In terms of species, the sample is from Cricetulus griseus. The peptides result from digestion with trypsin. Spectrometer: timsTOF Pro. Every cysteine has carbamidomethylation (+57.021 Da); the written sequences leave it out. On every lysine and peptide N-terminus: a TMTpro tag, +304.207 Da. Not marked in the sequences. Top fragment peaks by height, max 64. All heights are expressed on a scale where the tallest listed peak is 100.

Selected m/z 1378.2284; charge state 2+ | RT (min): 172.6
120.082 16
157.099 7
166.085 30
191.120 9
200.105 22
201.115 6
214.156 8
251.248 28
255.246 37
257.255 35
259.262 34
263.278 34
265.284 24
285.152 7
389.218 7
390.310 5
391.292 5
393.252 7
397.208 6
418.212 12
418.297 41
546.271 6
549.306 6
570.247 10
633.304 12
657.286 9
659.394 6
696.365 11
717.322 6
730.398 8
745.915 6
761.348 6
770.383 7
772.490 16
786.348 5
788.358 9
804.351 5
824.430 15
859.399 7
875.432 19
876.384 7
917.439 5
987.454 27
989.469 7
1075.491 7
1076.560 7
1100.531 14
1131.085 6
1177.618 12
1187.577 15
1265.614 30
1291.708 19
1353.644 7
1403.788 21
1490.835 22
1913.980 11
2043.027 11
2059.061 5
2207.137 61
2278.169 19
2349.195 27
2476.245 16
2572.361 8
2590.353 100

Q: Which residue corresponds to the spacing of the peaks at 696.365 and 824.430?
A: With a residue mass of 128.059, glutamine (Q) matches the gap of 128.065.

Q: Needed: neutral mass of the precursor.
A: Using (m/z − 1.00728) × 2, the mass is 2754.442 Da.

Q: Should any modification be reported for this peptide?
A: None to report.

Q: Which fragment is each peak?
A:
m/z 2590.353: b23
m/z 2207.137: b19
m/z 418.297: b1
m/z 1265.614: y12
m/z 166.085: y1
m/z 2349.195: b21
m/z 1490.835: b12
m/z 1403.788: b11
m/z 2278.169: b20
m/z 120.082: Imm-F
m/z 772.490: b5
m/z 824.430: y7
m/z 1177.618: b9
m/z 696.365: y6
m/z 1913.980: b17-H2O
m/z 2043.027: b18-NH3
m/z 570.247: int PEGSAQ
m/z 2572.361: b23-H2O
m/z 1076.560: b8
m/z 389.218: y3-H2O
m/z 659.394: b4
m/z 549.306: y5
m/z 390.310: a1

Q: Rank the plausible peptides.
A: LPSGLGCSTILSPEGSAQFAAQIF
Probability: 0.90

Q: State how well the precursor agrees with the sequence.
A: The error is +7.2 ppm, given a calculated m/z of 1378.2184.

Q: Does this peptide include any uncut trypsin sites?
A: Count: 0.

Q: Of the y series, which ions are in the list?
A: y1, y5, y6, y7 and y12.